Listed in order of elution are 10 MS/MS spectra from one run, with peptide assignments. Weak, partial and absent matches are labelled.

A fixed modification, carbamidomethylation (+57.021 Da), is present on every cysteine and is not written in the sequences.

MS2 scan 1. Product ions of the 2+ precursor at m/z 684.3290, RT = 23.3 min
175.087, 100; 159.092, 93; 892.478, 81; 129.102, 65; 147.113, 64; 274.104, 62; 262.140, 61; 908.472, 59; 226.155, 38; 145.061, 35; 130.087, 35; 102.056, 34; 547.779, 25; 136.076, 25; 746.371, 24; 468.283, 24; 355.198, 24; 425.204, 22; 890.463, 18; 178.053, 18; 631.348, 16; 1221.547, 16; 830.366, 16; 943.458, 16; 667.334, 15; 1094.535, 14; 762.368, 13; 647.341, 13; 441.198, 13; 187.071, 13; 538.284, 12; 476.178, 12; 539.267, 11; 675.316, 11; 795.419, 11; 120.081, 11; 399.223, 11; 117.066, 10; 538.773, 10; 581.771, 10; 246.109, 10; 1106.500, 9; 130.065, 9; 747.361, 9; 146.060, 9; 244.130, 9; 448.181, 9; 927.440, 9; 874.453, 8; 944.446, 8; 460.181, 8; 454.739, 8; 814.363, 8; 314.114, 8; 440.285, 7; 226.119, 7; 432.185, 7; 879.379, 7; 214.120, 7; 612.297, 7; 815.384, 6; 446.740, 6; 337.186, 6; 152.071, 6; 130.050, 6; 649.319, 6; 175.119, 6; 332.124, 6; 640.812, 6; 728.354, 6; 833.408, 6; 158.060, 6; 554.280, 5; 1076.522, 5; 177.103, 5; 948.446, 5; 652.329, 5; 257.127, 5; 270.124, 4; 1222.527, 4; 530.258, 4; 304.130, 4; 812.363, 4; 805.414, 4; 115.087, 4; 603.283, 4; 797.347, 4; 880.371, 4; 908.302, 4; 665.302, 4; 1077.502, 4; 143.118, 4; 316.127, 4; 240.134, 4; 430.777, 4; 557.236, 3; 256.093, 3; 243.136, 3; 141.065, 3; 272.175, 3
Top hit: SGEW(+15.99)PKEIYDK
Est. probability: 40%
Close rivals: SGEWP(+15.99)KEIYDK (35%); another sequence or form (25%)
The site of the modification is ambiguous.
Observed mass: 1366.643 Da
Interpreted peaks (best match):
102.056: imm(E)
117.066: a2
129.102: y1-18
130.087: y1-17
136.076: imm(Y)
145.061: b2
147.113: y1
159.092: imm(W)
187.071: internal GE
226.155: internal PK
243.136: internal EI
244.130: y2-18
246.109: a3
256.093: b3-18
262.140: y2
274.104: b3
304.130: internal EW(+15.99)-28
314.114: internal EW(+15.99)-18
332.124: internal EW(+15.99)
337.186: internal PKE-18
355.198: internal PKE
425.204: y3
446.740: y7(2+)
448.181: a4
468.283: internal PKEI
476.178: b4
538.284: y4
538.773: y8-18(2+)
539.267: y8-17(2+)
547.779: y8(2+)
612.297: y9(2+)
631.348: internal PKEIY
640.812: y10(2+)
649.319: y5-18
667.334: y5
675.316: precursor-18(2+)
746.371: internal PKEIYD
795.419: y6
812.363: b7-18
830.366: b7
874.453: y7-18
892.478: y7
943.458: b8
1094.535: y8
1106.500: b9
1221.547: b10

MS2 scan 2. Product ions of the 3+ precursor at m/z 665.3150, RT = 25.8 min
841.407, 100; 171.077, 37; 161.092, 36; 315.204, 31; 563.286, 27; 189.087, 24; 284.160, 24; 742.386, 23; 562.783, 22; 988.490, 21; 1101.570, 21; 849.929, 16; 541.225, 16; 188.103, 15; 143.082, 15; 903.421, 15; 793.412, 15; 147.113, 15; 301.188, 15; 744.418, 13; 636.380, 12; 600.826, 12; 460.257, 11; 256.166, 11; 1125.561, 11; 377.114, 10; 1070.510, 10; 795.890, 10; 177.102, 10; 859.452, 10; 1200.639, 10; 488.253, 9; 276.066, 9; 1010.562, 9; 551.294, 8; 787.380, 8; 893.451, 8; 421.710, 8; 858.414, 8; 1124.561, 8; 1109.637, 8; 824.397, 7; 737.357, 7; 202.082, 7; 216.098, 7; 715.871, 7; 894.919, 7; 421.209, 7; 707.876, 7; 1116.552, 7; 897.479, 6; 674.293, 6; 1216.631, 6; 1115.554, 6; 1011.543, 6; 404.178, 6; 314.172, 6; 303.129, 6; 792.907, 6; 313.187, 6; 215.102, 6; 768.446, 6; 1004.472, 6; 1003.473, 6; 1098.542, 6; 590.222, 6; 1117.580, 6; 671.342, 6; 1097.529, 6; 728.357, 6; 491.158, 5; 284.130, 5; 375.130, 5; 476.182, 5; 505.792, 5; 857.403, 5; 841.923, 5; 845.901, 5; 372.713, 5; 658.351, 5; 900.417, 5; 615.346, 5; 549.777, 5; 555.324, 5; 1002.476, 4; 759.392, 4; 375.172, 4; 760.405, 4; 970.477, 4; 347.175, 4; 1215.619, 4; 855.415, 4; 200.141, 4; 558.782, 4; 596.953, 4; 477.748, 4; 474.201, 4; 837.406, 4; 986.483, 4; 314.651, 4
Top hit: no confident match
Observed mass: 1992.923 Da

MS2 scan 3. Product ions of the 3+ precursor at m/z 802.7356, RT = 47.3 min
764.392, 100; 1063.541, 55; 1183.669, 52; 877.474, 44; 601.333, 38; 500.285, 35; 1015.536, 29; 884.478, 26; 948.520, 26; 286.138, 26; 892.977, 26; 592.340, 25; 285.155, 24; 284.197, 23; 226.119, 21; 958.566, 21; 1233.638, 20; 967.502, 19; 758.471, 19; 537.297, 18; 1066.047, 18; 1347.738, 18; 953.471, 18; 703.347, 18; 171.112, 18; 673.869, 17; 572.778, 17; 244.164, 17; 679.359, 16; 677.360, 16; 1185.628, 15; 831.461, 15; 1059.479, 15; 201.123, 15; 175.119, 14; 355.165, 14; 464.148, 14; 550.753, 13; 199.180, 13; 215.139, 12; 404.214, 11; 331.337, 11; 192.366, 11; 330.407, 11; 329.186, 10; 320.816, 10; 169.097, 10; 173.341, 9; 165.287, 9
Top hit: ADKEGNSIDEIAVDAIYTPVER picked at isotope +1
Est. probability: 90%
Close rivals: -
Organism: Anaerostipes caccae
Observed mass: 2405.185 Da (M+1 peak)
Interpreted peaks:
175.119: y1
284.197: internal IAV
286.138: internal AVD
500.285: y4
601.333: y5
673.869: y12(2+)
764.392: y6
877.474: y7
948.520: y8
953.471: b18(2+)
1059.479: b10
1063.541: y9
1233.638: y11

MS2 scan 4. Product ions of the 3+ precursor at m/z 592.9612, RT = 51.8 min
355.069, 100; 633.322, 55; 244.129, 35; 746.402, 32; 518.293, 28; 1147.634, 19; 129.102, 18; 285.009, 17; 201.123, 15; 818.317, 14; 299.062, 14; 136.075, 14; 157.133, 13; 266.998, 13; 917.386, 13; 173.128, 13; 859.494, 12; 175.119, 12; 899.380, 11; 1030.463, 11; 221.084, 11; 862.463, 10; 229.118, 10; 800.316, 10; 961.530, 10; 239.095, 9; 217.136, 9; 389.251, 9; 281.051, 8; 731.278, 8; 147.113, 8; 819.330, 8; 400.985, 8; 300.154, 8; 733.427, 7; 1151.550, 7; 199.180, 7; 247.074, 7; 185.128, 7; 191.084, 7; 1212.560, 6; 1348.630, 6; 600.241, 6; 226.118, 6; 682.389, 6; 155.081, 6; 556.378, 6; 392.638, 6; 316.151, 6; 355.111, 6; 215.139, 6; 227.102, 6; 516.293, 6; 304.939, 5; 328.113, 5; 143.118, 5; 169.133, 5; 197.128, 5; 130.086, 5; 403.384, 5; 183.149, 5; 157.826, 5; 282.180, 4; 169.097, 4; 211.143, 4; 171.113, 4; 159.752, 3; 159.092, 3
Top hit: MDFEHASVLLDETIR picked at isotope +1
Est. probability: 99%
Close rivals: -
Organism: Anaerostipes caccae
Observed mass: 1775.862 Da (M+1 peak)
Interpreted peaks:
175.119: y1
247.074: b2
389.251: y3
518.293: y4
633.322: y5
731.278: b6
746.402: y6
818.317: b7
859.494: y7
899.380: b8-18
917.386: b8
1030.463: b9

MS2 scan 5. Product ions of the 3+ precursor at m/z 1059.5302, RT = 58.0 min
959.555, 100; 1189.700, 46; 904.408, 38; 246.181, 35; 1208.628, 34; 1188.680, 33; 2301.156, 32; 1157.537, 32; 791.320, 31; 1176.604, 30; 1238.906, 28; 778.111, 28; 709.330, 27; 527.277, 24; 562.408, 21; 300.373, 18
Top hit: GDDM(+15.99)DKILGLEYGADDYVTKPFNILEVK picked at isotope +2
Est. probability: 60%
Close rivals: another sequence or form (40%)
Observed mass: 3175.569 Da (M+2 peak)
Interpreted peaks:
246.181: y2
791.320: b7
904.408: b8
959.555: y8

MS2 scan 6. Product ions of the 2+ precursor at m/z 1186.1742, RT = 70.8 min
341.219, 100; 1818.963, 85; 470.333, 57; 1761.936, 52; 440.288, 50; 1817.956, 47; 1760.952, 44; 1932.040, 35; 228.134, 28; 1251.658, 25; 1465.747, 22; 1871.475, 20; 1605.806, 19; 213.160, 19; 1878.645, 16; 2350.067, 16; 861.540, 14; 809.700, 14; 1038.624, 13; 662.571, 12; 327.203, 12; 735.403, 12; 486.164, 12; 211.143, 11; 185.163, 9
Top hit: IVQVLGPVVDVEFDGGYLPLIK picked at isotope +1
Est. probability: 90%
Close rivals: -
Organism: Anaerostipes caccae
Observed mass: 2370.334 Da (M+1 peak)
Interpreted peaks:
185.163: a2
211.143: internal LP
213.160: b2
228.134: internal VQ
327.203: internal VQV
341.219: b3
440.288: b4
470.333: y4
1251.658: y11
1465.747: y13
1760.952: y16
1817.956: y17
1818.963: y17 isotope

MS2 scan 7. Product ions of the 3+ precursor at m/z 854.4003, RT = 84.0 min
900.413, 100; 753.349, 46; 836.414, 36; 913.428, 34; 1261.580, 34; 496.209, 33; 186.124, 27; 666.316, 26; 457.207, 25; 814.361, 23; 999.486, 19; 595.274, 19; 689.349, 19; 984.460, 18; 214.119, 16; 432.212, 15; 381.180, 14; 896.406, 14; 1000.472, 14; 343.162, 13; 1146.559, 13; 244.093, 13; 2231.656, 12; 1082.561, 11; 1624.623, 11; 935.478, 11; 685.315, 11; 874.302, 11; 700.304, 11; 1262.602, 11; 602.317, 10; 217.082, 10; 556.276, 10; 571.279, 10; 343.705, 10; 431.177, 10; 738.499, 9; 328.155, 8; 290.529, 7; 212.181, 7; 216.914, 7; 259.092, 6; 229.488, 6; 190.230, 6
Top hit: NVNEVEEVASEVDFVFSAVDM(+15.99)SK picked at isotope +1
Est. probability: 99%
Close rivals: -
Organism: Anaerostipes caccae
Observed mass: 2560.179 Da (M+1 peak)
Interpreted peaks:
186.124: a2
214.119: b2
217.082: internal SE
244.093: internal NE
259.092: internal EE
328.155: b3
343.162: internal VNE
381.180: y3
431.177: internal SEVD
432.212: y4-64
457.207: b4
496.209: y4
556.276: b5
595.274: y5
602.317: y6-64
666.316: y6
685.315: b6
689.349: y7-64
753.349: y7
814.361: b7
836.414: y8-64
896.406: b8-17
900.413: y8
913.428: b8
984.460: b9
999.486: y9
1082.561: y10-64
1146.559: y10
1261.580: y11

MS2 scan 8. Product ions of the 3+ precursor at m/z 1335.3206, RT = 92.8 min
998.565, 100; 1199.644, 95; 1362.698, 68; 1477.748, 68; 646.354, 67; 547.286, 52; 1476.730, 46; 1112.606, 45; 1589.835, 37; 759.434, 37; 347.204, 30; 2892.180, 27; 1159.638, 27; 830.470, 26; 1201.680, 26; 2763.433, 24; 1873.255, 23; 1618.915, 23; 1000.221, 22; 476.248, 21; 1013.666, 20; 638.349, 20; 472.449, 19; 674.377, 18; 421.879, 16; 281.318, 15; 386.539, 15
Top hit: SIGGVIEILDYM(+15.99)EQYSPNAWMLNYSNPAAIVAEATR picked at isotope +1
Est. probability: 50%
Close rivals: SIGGVIEILDYMEQYSPNAWM(+15.99)LNYSNPAAIVAEATR picked at isotope +1 (25%); SIGGVIEILDYMEQYSPNAW(+15.99)MLNYSNPAAIVAEATR picked at isotope +1 (10%); another sequence or form (15%)
The site of the modification is ambiguous.
Organism: Anaerostipes caccae
Observed mass: 4002.940 Da (M+1 peak)
Interpreted peaks (best match):
347.204: y3
476.248: y4
547.286: y5
638.349: b7-18
646.354: y6
759.434: y7
830.470: y8
998.565: y10
1112.606: y11
1199.644: y12
1362.698: y13
1476.730: y14
1589.835: y15

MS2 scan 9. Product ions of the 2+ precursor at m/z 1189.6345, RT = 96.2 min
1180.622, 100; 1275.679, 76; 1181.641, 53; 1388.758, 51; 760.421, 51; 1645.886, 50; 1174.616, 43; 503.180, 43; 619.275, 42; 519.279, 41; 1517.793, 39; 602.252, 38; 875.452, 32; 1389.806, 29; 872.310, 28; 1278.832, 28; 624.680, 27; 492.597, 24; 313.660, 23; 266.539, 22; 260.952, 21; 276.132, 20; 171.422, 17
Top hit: QFEDVIKEITSIVDGAISGEVK picked at isotope +1
Est. probability: 90%
Close rivals: -
Organism: Anaerostipes caccae
Observed mass: 2377.254 Da (M+1 peak)
Interpreted peaks:
276.132: b2
503.180: b4-17
519.279: y5
602.252: b5-17
619.275: b5
760.421: y8
875.452: y9
1174.616: y12
1180.622: precursor-17(2+)
1275.679: y13
1388.758: y14
1517.793: y15
1645.886: y16

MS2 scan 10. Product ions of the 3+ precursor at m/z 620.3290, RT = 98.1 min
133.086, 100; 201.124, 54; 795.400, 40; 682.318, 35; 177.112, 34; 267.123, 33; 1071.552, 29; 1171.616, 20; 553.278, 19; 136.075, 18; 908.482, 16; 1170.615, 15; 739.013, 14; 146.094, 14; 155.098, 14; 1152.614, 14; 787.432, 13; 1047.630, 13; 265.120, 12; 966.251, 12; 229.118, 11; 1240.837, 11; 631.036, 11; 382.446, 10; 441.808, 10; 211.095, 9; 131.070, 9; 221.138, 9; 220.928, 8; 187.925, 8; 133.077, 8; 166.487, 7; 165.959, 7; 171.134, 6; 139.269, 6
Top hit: DIFAQIVYLIENTYR picked at isotope +1
Est. probability: 98%
Close rivals: -
Organism: Anaerostipes caccae
Observed mass: 1857.965 Da (M+1 peak)
Interpreted peaks:
136.075: imm(Y)
201.124: a2
229.118: b2
265.120: internal TY
553.278: y4
682.318: y5
787.432: b7
795.400: y6
908.482: y7
1071.552: y8
1152.614: y9-18
1170.615: y9
1171.616: y9 isotope

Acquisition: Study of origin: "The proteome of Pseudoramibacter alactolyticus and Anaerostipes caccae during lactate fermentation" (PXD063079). The study covers Anaerostipes caccae and Pseudoramibacter alactolyticus. The sample: material: cells; time: mid-exponential phase. The protease here was trypsin. How were the spectra acquired? On Q Exactive, using HCD.